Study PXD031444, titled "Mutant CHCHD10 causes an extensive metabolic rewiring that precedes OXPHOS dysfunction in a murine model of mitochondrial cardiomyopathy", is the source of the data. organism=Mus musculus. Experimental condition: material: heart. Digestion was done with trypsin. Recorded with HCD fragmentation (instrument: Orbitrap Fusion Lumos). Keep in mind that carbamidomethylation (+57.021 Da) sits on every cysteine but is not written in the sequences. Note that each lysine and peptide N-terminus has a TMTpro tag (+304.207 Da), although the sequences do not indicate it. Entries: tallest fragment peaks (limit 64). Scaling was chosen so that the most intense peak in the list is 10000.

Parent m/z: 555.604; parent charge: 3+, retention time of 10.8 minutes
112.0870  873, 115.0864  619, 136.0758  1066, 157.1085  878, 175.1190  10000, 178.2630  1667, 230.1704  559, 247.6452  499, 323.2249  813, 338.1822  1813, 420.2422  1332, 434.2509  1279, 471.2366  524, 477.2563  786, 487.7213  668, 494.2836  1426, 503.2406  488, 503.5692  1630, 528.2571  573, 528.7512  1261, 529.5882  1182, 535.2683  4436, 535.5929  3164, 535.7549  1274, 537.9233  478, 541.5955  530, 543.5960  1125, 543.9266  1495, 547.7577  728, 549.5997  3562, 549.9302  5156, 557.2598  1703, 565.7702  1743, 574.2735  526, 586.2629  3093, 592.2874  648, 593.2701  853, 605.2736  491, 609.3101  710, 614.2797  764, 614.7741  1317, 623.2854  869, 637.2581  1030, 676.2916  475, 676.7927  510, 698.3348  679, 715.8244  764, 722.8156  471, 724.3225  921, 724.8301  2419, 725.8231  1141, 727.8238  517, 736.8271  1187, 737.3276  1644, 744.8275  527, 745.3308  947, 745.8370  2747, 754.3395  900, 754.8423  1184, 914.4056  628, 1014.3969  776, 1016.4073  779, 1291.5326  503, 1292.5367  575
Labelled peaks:
112.09,imm. R-NH3
136.08,imm. Y
157.11,y1-H2O+
175.12,y1+
247.65,y3++
420.24,b1+
471.24,b5++
477.26,y3-NH3+
494.28,y3+
528.75,b6++
535.27,b2+
549.60,parent-H2O+++
549.93,parent-NH3+++
557.26,y8-NH3++
565.77,y8++
586.26,b7++
592.29,y4-NH3+
609.31,y4+
614.28,y9-H2O++
614.77,y9-NH3++
623.29,y9++
698.33,b3+
737.33,b9-NH3++
Hits:
1. DDYSRDDYRR: 0.99
Matched intensity: 52%
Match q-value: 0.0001
Protein match: Eukaryotic translation initiation factor 4B (Eif4b, Q8BGD9)
Residues: 314-323
Organism: Mus musculus